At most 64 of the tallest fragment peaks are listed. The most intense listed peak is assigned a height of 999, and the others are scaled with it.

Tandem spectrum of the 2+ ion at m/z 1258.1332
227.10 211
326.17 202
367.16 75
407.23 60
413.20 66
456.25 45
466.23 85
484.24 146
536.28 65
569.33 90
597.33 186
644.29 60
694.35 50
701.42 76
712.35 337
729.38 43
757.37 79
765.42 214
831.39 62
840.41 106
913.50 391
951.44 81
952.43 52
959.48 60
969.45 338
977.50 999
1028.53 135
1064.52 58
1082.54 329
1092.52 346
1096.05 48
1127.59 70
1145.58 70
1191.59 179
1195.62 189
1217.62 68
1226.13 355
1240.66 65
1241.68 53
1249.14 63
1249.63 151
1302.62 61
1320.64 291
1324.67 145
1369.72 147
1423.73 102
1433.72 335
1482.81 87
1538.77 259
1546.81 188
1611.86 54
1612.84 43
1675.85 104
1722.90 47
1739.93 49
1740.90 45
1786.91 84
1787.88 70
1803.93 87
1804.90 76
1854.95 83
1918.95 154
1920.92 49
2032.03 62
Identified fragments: 407.23 y3 | 536.28 y4 | 765.42 y6 | 977.50 y8 | 1092.52 y9 | 1191.59 y10 | 1320.64 y11 | 1433.72 y12 | 1546.81 y13 | 1675.85 y14 | 1803.93 y15 | 1918.95 y16 | 2032.03 y17 | 227.10 b2 | 326.17 b3 | 413.20 b4 | 484.24 b5 | 597.33 b6 | 712.35 b7 | 840.41 b8 | 969.45 b9 | 1082.54 b10 | 1195.62 b11 | 1324.67 b12 | 1423.73 b13 | 1538.77 b14 | 701.42 y6-CH4SO | 913.50 y8-CH4SO | 959.48 y8-H2O | 1028.53 y9-CH4SO | 1127.59 y10-CH4SO | 1302.62 y11-H2O | 1369.72 y12-CH4SO | 1482.81 y13-CH4SO | 466.23 b5-H2O | 694.35 b7-H2O | 951.44 b9-H2O | 952.43 b9-NH3 | 1064.52 b10-H2O | 456.25 a5 | 569.33 a6 | 1226.13 precursor-CH4SO^2 | 1249.63 precursor-NH3^2
Peptide matches:
1) PEVSALDQEIIEVDPDTKEM(ox)LK - confident
Theoretical neutral mass: 2514.2411 Da | Precursor error: +4.3 ppm | Share of listed intensity explained: 86% | Backbone bonds with an ion: 16 of 21 | Organism: Homo sapiens | Neutral mass: 2514.252 Da | Order not shown by the fragments: P1-E2, P15-D16, T17-K18, M20-K22

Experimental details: The sample material stems from Homo sapiens. Whole cell lysates pulled down with anti-Flag affinity gel; eluates run on SDS-PAGE, Coomassie-stained, all bands excised and in-gel digested; LC-MS/MS on Q Exactive HF; proteins searched against human UniProt at 1% FDR. Digestion: trypsin. Acquired on Q Exactive HF with HCD.